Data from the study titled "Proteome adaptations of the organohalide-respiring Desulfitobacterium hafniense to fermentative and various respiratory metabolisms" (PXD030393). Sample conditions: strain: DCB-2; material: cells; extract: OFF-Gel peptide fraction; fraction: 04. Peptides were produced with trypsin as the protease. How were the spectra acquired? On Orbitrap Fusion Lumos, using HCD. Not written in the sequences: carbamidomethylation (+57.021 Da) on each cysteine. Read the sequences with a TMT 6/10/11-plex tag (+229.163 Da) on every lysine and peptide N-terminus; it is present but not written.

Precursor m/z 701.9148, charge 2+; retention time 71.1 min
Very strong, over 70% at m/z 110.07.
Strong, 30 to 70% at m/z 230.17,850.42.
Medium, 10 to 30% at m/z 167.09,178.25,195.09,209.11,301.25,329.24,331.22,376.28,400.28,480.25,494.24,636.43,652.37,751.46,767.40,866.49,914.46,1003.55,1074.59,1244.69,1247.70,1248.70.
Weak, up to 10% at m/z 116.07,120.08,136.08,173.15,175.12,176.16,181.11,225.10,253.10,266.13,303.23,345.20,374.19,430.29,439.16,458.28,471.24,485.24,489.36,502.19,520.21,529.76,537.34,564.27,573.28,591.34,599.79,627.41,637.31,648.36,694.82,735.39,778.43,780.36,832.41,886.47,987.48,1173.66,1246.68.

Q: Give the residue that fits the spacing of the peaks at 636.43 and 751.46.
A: A difference of 115.03 is observed; it matches aspartate (D), residue mass 115.03.

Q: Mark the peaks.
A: imm. H 110.07, imm. F 120.08, internal AH-CO 181.11, internal AH 209.11, internal HD-CO 225.10, intact tag 230.17, internal HD 253.10, a(1) 301.25, b(1) 329.24, y(1) 376.28, b(2) 400.28, internal AHDD 439.16, y(2) 489.36, b(3) 537.34, y(3) 636.43, b(4) 652.37, y(4) 751.46, b(5) 767.40, y(5) 866.49, a(6) 886.47, b(6) 914.46, y(6) 1003.55, y(7) 1074.59

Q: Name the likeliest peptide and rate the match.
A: VAHDDFIK [very high, 99%]

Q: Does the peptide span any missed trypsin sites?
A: Zero.

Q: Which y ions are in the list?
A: y1, y2, y3, y4, y5, y6 and y7.

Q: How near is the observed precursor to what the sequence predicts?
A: theoretical_mz=701.9084; error=+9.2 ppm.

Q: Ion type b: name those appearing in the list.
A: b1, b2, b3, b4, b5 and b6.